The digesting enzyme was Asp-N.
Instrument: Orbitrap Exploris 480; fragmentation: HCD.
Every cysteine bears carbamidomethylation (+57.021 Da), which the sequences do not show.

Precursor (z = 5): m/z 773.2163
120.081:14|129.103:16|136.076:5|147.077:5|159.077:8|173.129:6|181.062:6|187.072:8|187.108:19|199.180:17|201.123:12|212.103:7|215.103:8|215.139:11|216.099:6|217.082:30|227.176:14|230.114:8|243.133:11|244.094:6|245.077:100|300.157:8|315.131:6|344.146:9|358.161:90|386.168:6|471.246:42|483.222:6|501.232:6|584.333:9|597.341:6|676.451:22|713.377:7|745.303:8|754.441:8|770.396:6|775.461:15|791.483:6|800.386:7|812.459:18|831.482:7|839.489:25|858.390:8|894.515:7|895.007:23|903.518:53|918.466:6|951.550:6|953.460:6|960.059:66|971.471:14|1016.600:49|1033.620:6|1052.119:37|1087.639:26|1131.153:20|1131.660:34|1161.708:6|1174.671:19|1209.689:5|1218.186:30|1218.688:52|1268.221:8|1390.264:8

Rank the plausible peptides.
DELIIEGNSLEDVSSSAALIQQSTTVKNKDIRKFL
Estimated confidence: 99%

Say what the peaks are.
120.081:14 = immonium F|129.103:16 = n/a|136.076:5 = n/a|147.077:5 = n/a|159.077:8 = int(SA)|173.129:6 = int(SL-CO)|181.062:6 = n/a|187.072:8 = int(EG)|187.108:19 = int(VS)|199.180:17 = int(LI-CO)|201.123:12 = int(SL)|212.103:7 = int(SAA-H2O)|215.103:8 = int(DV)|215.139:11 = int(EL-CO)|216.099:6 = int(QS)|217.082:30 = a2|227.176:14 = int(LI)|230.114:8 = int(SAA)|243.133:11 = int(EL)|244.094:6 = n/a|245.077:100 = b2|300.157:8 = int(IEG)|315.131:6 = n/a|344.146:9 = int(EDV)|358.161:90 = b3|386.168:6 = n/a|471.246:42 = b4|483.222:6 = n/a|501.232:6 = n/a|584.333:9 = b5|597.341:6 = n/a|676.451:22 = y5|713.377:7 = b6|745.303:8 = n/a|754.441:8 = y20³⁺|770.396:6 = b7|775.461:15 = y13²⁺|791.483:6 = y6|800.386:7 = n/a|812.459:18 = y22³⁺|831.482:7 = n/a|839.489:25 = y14²⁺|858.390:8 = n/a|894.515:7 = y15-H2O²⁺|895.007:23 = y15-NH3²⁺|903.518:53 = y15²⁺|918.466:6 = n/a|951.550:6 = y16-NH3²⁺|953.460:6 = b9-H2O|960.059:66 = y16²⁺|971.471:14 = b9|1016.600:49 = y17²⁺|1033.620:6 = y8|1052.119:37 = y18²⁺|1087.639:26 = y19²⁺|1131.153:20 = y20²⁺|1131.660:34 = y20²⁺ M+1|1161.708:6 = y9|1174.671:19 = y21²⁺|1209.689:5 = n/a|1218.186:30 = y22²⁺|1218.688:52 = y22²⁺ M+1|1268.221:8 = n/a|1390.264:8 = n/a

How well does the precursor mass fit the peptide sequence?
Calculated m/z: 773.2147; error: +2.1 ppm.

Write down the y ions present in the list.
y5, y6, y8, y9, y13, y14, y15, y16, y17, y18, y19, y20, y21 and y22.